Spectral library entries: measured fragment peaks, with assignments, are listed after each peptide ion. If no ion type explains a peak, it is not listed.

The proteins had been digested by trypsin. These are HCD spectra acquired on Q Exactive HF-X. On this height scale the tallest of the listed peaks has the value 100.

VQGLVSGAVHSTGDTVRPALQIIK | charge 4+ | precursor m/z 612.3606
```
	740.434 / 100 y22(3+)
	228.138 / 75 b2
	650.707 / 66 y19(3+)
	683.730 / 59 y20(3+)
	818.475 / 55 y15(2+)
	975.558 / 47 y19(2+)
	211.111 / 47 b2-NH3
	749.945 / 37 y14(2+)
	147.115 / 35 y1
	285.160 / 31 b3
	129.104 / 28 y1-H2O
	932.041 / 25 y18(2+)
	569.878 / 23 y10(2+)
	171.115 / 23 int GL
	260.201 / 21 y2
	143.120 / 21 int GL-CO
	621.696 / 20 y18(3+)
	546.321 / 19 y15(3+) 13C
	721.419 / 19 y21(3+)
	868.008 / 18 y16(2+)
	110.073 / 16 H immonium
	130.088 / 15 y1-NH3
	545.985 / 15 y15(3+)
	270.185 / 13 int GLV
	706.427 / 12 y13(2+)
	299.175 / 12 int QGL
	1025.092 / 11 y20(2+)
	370.251 / 10 a4
	200.143 / 10 a2
	398.246 / 10 b4
	315.171 / 9 int VSGA
	186.091 / 8 int QG
	101.073 / 8 Q immonium
	187.111 / 8 int VS
	216.101 / 7 int SGA
```
Chance of being right: 99%

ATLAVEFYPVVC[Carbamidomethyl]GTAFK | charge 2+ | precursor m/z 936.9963
```
	978.522 / 100 y9
	357.218 / 48 b4
	268.169 / 46 b3-H2O
	1141.587 / 44 y10
	1417.703 / 37 y12
	286.180 / 31 b3
	1288.657 / 31 y11
	683.328 / 21 y6
	1516.775 / 15 y13
	782.398 / 14 y7
	456.290 / 12 b5
	438.277 / 11 b5-H2O
	523.297 / 8 y5
	300.160 / 8 int AVE
	329.223 / 8 a4
	567.325 / 8 b6-H2O
	585.338 / 7 b6
	171.116 / 7 int AV
	428.294 / 7 a5
	229.121 / 7 int VE
	385.251 / 7 int TLAV
	714.391 / 6 b7-H2O
	173.095 / 6 b2
	185.131 / 6 int LA
	339.208 / 5 b4-H2O
	376.191 / 5 int VEF
	284.200 / 5 int LAV
	147.115 / 5 y1
	294.185 / 4 y2
	1399.694 / 4 y12-H2O
	413.246 / 4 int LAVE
	732.404 / 4 b7
	1587.799 / 4 y14
	120.083 / 4 F immonium
	143.120 / 4 int AV-CO
	447.228 / 4 int AVEF
	215.143 / 4 int TL
	277.122 / 4 int EF
	136.078 / 3 Y immonium
```
Chance of being right: 99%

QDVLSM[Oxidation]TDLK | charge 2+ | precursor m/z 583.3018
```
	129.104 / 100 y1-H2O
	823.440 / 82 y7
	710.349 / 46 y6
	574.291 / 29 prec-H2O(2+)
	260.201 / 26 y2
	244.096 / 21 b2
	646.350 / 21 y6-CH4SO
	147.115 / 20 y1
	343.166 / 15 b3
	226.086 / 13 b2-H2O
	759.440 / 11 y7-CH4SO
	922.508 / 10 y8
	130.089 / 10 y1-NH3
	326.139 / 9 b3-NH3
	227.069 / 8 b2-NH3
	101.073 / 8 a1
	623.317 / 7 y5
	325.155 / 7 b3-H2O
	101.109 / 7 K immonium
```
Chance of being right: 99%